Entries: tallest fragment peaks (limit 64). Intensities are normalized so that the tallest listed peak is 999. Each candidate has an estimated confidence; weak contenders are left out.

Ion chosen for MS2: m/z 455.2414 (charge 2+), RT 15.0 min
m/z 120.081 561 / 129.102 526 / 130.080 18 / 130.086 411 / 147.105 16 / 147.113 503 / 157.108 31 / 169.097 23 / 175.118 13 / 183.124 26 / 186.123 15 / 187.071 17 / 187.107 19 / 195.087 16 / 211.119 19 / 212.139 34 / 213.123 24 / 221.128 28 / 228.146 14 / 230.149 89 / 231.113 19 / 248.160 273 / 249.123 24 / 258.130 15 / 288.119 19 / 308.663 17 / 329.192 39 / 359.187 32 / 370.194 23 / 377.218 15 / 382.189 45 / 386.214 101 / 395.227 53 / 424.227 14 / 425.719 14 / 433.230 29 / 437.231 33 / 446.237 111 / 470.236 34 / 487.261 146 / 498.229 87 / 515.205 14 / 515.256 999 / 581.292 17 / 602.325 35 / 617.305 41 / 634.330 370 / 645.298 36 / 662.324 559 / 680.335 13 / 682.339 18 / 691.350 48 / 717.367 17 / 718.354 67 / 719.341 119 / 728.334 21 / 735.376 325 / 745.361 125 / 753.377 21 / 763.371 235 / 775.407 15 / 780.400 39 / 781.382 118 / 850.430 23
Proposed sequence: RATGEFTK
Est. probability: 99%
PTMs: none; Mass error: -3.7 ppm; Explained intensity: 85%; Backbone bonds with an ion: 7 of 7; Organism: Marchantia polymorpha; Precursor neutral mass: 908.468 Da; Order taken from the database: none
Fragment matches:
- 120.081: Imm-F
- 129.102: y1-H2O+
- 130.086: y1-NH3+
- 147.113: y1+
- 187.071: internal-GE
- 211.119: b2-NH3+
- 228.146: b2+
- 230.149: y2-H2O+
- 248.160: y2+
- 249.123: b5-H2O++
- 258.130: b5++
- 288.119: internal-TGE
- 329.192: b3+
- 377.218: y3-H2O+
- 382.189: b7++
- 386.214: b4+
- 395.227: y3+
- 446.237: precursor-H2O++
- 487.261: a5+
- 498.229: b5-NH3+
- 515.256: b5+
- 581.292: y5+
- 634.330: a6+
- 645.298: b6-NH3+
- 662.324: b6+
- 682.339: y6+
- 735.376: a7+
- 745.361: b7-H2O+
- 753.377: y7+
- 763.371: b7+

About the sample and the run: Sample species: Marchantia polymorpha. Enzyme used for proteolysis: trypsin. Measured on Orbitrap Exploris 480 (HCD).